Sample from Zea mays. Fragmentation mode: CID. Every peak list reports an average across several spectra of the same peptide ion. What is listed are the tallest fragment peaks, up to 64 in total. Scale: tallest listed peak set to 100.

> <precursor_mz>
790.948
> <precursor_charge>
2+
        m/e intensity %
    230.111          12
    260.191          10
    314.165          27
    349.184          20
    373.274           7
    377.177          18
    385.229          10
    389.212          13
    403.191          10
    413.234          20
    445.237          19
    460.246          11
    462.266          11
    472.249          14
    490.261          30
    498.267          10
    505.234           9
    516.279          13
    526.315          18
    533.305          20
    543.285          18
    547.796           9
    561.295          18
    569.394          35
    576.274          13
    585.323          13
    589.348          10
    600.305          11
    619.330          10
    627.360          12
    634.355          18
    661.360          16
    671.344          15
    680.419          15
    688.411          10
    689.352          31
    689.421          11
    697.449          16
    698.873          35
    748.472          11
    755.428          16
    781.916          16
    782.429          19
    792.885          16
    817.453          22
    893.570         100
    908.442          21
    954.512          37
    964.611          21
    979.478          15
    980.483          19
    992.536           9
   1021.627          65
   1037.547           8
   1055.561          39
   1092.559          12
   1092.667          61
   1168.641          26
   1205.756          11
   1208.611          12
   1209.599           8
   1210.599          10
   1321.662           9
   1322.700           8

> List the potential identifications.
AIEVLTHEVTDLLK (confidence 99%)

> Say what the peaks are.
y2 at 260.191, b3 at 314.165, y3 at 373.274, b4 at 413.234, b5 at 526.315, y5 at 589.348, b6 at 627.360, y11++ at 634.355, y6 at 688.411, y12++ at 698.873, y13++ at 755.428, precursor-H2O++ at 781.916, precursor-NH3++ at 782.429, y7 at 817.453, y8 at 954.512, b9 at 992.536, y9-H2O at 1037.547, y9 at 1055.561, y10 at 1168.641, b11 at 1208.611, b11 isotope at 1209.599, b11 2nd isotope at 1210.599, b12 at 1321.662

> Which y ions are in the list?
y2, y3, y5, y6, y7, y8, y9, y10, y11, y12 and y13.

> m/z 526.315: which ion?
m/z 526.315 is due to b5, that is, the first 5 residues (AIEVL), charge 1+.

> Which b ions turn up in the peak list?
b3, b4, b5, b6, b9, b11 and b12.